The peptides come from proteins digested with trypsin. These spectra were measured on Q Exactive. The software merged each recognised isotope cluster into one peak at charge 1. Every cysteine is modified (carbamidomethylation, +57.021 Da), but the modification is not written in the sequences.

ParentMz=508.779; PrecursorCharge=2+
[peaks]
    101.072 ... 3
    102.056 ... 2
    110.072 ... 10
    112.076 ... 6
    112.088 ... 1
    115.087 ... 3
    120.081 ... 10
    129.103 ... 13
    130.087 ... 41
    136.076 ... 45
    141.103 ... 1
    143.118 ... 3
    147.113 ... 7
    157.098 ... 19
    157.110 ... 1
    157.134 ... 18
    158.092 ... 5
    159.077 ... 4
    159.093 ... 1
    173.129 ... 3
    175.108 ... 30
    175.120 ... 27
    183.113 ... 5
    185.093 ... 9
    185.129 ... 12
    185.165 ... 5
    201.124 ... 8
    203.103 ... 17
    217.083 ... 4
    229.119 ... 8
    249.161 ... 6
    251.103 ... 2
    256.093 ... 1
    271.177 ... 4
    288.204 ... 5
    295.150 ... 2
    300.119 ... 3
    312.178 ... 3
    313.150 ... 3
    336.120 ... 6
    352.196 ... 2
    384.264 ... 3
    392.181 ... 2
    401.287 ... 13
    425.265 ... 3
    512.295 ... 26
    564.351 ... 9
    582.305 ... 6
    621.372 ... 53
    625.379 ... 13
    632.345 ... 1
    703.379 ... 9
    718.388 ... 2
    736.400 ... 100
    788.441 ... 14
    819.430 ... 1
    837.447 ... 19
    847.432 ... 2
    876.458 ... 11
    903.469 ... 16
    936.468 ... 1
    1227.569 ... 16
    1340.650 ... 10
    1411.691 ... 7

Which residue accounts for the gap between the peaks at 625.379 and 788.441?
The difference is 163.062, which corresponds to tyrosine (Y), residue mass 163.063.

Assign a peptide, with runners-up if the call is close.
1. LDYISLHR [secure]

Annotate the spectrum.
y1	175.12
y2	312.18
y3	425.27
y4	512.30
y5	625.38
y6	788.44
y7	903.47
b2	229.12
b3	392.18
y1-H2O	157.11
y1-NH3	158.09
y2-NH3	295.15
a2	201.12
H immonium	110.07
R-NH3 immonium	112.09
Y immonium	136.08

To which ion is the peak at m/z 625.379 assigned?
You are looking at y5 at m/z 625.379, which corresponds to the last 5 residues (ISLHR), charge 1+.